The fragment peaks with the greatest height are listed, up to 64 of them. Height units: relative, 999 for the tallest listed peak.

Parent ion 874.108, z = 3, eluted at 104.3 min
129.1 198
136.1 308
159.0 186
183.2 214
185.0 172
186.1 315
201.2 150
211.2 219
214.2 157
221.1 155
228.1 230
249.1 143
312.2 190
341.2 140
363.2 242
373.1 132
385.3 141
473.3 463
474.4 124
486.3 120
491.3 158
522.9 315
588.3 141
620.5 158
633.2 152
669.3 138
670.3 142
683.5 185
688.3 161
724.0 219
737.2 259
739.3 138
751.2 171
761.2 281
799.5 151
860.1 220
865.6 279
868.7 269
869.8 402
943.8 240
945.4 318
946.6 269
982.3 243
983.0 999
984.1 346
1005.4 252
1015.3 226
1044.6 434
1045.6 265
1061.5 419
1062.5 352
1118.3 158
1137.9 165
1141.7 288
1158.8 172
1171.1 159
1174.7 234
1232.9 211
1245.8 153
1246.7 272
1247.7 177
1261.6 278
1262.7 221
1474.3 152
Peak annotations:
| m/z | ion |
|---|---|
| 363.2 | y3 |
| 491.3 | y4 |
| 1061.5 | y9 |
| 1174.7 | y10 |
| 1261.6 | y11 |
| 688.3 | y12^2 |
| 486.3 | b4 |
| 633.2 | b5 |
| 945.4 | b8 |
| 473.3 | b8^2 |
| 1044.6 | b9 |
| 522.9 | b9^2 |
| 1246.7 | b11 |
| 724.0 | b13^2 |
| 129.1 | y1-H2O |
| 1045.6 | b9 isotope |
| 1062.5 | y9 isotope |
| 1247.7 | b11 isotope |
| 1262.7 | y11 isotope |
Match: DDRVFQLAVSDLSLNDDILQSEK
Est. probability: 0.99
Mods: none; Theoretical neutral mass: 2619.3028 Da; Explained intensity: 33%; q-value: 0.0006; Species: Mus musculus; Neutral mass: 2619.302 Da; Order taken from the database: D1-V4, Q6-A8, S10-D11, N15-L19, S21-K23

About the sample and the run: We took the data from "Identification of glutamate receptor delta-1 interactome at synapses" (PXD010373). Taxon: Mus musculus. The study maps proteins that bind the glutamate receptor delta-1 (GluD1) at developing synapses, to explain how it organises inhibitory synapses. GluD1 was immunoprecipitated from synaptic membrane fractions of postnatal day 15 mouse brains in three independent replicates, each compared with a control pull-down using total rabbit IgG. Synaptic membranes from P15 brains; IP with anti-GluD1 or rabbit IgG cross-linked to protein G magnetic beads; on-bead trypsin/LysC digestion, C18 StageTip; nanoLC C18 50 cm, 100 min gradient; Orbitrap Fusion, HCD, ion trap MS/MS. Recorded for this sample: strain: Swiss; material: brain synaptic membrane fraction; time: postnatal day 15; extract: immunoprecipitation, on-bead tryptic digest. Proteins were digested with trypsin. Peptides were fragmented with HCD and the spectra were recorded on Orbitrap Fusion Lumos. Fragment masses are of low resolution, good to about 0.5 m/z.